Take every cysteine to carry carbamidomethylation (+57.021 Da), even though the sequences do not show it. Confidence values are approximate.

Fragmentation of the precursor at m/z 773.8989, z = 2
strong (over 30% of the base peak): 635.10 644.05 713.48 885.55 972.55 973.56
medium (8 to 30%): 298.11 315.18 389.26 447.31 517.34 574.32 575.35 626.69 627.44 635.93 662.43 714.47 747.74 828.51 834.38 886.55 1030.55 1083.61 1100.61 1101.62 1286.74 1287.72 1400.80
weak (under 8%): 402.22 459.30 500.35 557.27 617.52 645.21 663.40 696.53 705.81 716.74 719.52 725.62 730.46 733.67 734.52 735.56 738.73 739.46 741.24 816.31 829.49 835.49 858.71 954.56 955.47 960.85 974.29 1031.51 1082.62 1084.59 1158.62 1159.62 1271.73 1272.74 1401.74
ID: FIWQSGDPVQLEK
How sure: very high, 99%
Observed mass: 1545.783 Da
Residues the ladder does not order: F1-I2, P8-V9
Ions assigned: 389.26 [y3], 517.34 [y4], 713.48 [y6], 828.51 [y7], 885.55 [y8], 972.55 [y9], 1100.61 [y10], 1286.74 [y11], 644.05 [y11++], 447.31 [b3], 575.35 [b4], 662.43 [b5], 719.52 [b6], 834.38 [b7], 1030.55 [b9], 1158.62 [b10], 1271.73 [b11], 1400.80 [b12], 500.35 [y4-NH3], 696.53 [y6-NH3], 954.56 [y9-H2O], 1082.62 [y10-H2O], 1083.61 [y10-NH3], 635.10 [y11-H2O++], 557.27 [b4-H2O], 663.40 [b5 M+1], 714.47 [y6 M+1], 829.49 [y7 M+1], 835.49 [b7 M+1], 886.55 [y8 M+1], 973.56 [y9 M+1], 1031.51 [b9 M+1], 1084.59 [y10-NH3 M+1], 1101.62 [y10 M+1], 1159.62 [b10 M+1], 1272.74 [b11 M+1], 1287.72 [y11 M+1], 1401.74 [b12 M+1]

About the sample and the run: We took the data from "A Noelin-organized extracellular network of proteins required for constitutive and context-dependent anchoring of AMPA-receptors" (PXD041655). The study's record names Mus musculus and Rattus norvegicus. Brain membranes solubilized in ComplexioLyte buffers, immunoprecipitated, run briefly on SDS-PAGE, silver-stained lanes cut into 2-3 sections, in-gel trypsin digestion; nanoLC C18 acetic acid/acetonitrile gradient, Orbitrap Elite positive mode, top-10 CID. The sample: method: Orbitrap Elite, nanoLC-MS/MS, CID top-10, positive; genotype: Noelin-1 knockout; treatment: affinity purification with anti-Noelin-1 serum. Peptides were produced with trypsin as the protease. For these spectra the fragmentation method was CID. Fragments were measured at unit resolution, so match them within 0.5 m/z.